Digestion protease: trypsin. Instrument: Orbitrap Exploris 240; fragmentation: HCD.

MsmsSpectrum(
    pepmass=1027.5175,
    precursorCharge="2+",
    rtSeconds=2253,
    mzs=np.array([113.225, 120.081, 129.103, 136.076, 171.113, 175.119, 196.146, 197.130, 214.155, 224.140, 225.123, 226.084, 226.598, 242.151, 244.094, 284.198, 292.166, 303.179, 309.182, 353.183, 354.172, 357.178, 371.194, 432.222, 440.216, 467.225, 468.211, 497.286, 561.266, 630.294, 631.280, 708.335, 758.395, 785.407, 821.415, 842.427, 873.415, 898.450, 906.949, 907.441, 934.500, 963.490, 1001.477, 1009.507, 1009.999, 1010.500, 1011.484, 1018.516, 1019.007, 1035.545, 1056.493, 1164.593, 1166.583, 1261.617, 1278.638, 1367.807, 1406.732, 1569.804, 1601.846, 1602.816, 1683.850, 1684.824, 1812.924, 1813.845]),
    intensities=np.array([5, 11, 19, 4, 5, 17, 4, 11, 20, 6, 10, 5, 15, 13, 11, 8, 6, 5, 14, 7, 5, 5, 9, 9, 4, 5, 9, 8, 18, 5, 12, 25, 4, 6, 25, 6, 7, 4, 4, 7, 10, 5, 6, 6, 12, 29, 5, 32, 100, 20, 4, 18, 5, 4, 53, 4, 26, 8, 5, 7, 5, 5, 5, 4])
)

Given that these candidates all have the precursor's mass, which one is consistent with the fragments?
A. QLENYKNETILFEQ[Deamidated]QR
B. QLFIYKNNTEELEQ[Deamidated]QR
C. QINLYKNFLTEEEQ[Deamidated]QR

Choose A, QLENYKNETILFEQ[Deamidated]QR.

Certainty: 90%
Could also be: QLENYKNETILFEQQ[Deamidated]R (confidence 5%)
Peak identities for the first candidate:
| m/z | ion |
|---|---|
| 1019.007 | prec-NH3 2+ |
| 1278.638 | y10 |
| 1018.516 | prec-H2O 2+ |
| 1406.732 | y11 |
| 708.335 | y5 |
| 821.415 | y6 |
| 214.155 | a2 |
| 1035.545 | y8 |
| 561.266 | y4 |
| 1164.593 | y9 |
| 175.119 | y1 |
| 242.151 | b2 |
| 631.280 | b5-NH3 |
| 244.094 | internal-EN |
| 120.081 | Imm-F |
| 934.500 | y7 |
| 225.123 | b2-NH3 |
| 432.222 | y3 |
| 468.211 | b4-NH3 |
| 371.194 | b3 |
| 1569.804 | y12 |
| 873.415 | b7-NH3 |
| 353.183 | b3-H2O |
| 842.427 | y13 2+ |
| 292.166 | internal-YK |
| 224.140 | b2-H2O |
| 785.407 | y12 2+ |
| 1001.477 | b8-H2O |
| 1683.850 | y13 |
| 303.179 | y2 |
| 467.225 | b4-H2O |
| 357.178 | internal-LEN |
| 354.172 | b3-NH3 |
| 630.294 | b5-H2O |
| 963.490 | y15 2+ |
| 226.084 | internal-EN-H2O |
| 758.395 | b6-H2O |
| 906.949 | y14 2+ |
| 136.076 | Imm-Y |
| 1261.617 | y10-NH3 |